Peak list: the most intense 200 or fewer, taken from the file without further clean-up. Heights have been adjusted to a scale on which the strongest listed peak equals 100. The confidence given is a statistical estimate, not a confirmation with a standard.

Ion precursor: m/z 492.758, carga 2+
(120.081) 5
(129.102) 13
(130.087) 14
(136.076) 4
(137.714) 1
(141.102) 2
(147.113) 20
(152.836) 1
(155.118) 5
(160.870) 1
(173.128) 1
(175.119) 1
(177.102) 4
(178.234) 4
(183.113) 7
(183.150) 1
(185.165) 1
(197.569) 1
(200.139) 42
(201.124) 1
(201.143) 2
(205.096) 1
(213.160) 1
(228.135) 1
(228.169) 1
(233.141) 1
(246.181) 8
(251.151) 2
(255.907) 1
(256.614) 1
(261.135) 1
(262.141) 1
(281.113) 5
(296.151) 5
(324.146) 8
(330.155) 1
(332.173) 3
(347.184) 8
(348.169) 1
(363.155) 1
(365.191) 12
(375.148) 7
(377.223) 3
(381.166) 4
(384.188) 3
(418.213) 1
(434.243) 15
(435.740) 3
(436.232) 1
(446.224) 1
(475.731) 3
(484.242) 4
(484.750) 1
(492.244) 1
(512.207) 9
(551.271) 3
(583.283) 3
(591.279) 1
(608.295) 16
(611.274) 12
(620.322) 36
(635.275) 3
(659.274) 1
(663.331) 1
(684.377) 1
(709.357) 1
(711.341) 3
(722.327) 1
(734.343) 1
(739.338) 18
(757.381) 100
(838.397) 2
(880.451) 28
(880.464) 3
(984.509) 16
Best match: NIHWGMVK
Match confidence: 99%
Mods: none
Monoisotopic mass: 983.5011 Da
Bonds covered: 7 of 7
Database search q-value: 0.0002
Neutral mass: 983.501 Da
Residues whose order the peaks leave open: none
Peak annotations:
  129.10 y1-H2O
  130.09 y1-NH3
  147.11 y1
  200.14 a2
  201.14 a2 13C
  228.14 b2
  228.17 y2-H2O
  246.18 y2
  251.15 int(IH)
  296.15 int(HW-CO)
  324.15 int(HW)
  347.18 b3-H2O
  348.17 b3-NH3
  365.19 b3
  375.15 int(WGM)
  377.22 y3
  381.17 int(HWG)
  434.24 y4
  435.74 y7++
  484.24 prec-NH3++
  512.21 int(HWGM)
  551.27 b4
  608.30 b5
  620.32 y5
  711.34 a6
  739.34 b6
  757.38 y6
  838.40 b7
  984.51 prec

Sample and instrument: The study's record names Spodoptera frugiperda and Trichoplusia ni. Conditions of this sample: strain: High Five; material: cells; extract: tryptic peptides, high pH reversed-phase prefractionated; method: MaxQuant Andromeda peak list, HCD FTMS. Cleavage enzyme: trypsin. These are deconvoluted peaks, so an ion of higher charge, the precursor included, can appear at its 1+ m/z.